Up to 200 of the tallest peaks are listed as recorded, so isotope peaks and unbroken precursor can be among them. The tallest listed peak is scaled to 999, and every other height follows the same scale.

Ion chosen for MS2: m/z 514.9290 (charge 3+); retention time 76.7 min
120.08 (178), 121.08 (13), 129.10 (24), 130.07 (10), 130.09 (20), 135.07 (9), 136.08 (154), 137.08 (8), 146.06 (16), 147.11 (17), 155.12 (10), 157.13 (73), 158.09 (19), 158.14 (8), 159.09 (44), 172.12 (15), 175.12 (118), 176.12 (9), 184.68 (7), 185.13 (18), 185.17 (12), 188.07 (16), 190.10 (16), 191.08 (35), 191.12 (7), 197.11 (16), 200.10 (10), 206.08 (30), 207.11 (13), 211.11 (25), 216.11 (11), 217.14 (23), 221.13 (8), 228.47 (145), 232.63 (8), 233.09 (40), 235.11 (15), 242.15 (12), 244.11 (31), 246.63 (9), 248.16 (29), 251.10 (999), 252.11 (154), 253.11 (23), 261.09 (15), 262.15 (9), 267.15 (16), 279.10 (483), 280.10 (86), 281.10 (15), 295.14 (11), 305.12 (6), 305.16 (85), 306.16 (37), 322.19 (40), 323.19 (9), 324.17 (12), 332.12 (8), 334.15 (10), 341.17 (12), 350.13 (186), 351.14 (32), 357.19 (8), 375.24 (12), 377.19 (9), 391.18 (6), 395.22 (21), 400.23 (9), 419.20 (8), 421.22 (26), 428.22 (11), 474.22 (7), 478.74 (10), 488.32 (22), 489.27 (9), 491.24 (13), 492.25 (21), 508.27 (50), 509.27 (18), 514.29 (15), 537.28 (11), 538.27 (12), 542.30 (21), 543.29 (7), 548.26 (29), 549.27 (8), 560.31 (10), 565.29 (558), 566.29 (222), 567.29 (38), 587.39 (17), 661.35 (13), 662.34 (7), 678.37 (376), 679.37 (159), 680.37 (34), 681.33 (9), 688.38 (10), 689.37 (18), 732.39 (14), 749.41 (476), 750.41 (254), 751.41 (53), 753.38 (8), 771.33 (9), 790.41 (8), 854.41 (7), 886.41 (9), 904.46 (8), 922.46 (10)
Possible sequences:
1. PSVHAFNTFFFTK	fairly confident, 90%
Monoisotopic mass: 1541.7667 Da | Bonds covered: 9 of 12 | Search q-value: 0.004 | Source protein: Sentrin-specific protease 1 (SENP1, Q9P0U3) | Measured neutral mass: 1541.765 Da | Order taken from the database: P1-H4
Fragment annotation:
| m/z | ion |
|---|---|
| 120.08 | imm F |
| 121.08 | imm F+i |
| 129.10 | y1-H2O |
| 130.09 | y1-NH3 |
| 147.11 | y1 |
| 211.11 | b4²⁺ |
| 246.63 | b5²⁺ |
| 248.16 | y2 |
| 377.19 | b7²⁺ |
| 395.22 | y3 |
| 419.20 | b8-NH3²⁺ |
| 421.22 | b4 |
| 492.25 | b5 |
| 542.30 | y4 |
| 543.29 | y4+i |
| 689.37 | y5 |
| 790.41 | y6 |
| 854.41 | b8 |
| 904.46 | y7 |

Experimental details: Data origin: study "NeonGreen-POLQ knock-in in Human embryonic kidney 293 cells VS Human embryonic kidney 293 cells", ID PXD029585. Sample: Homo sapiens. Protease: trypsin. Which instrument and fragmentation? Orbitrap Exploris 480 and HCD.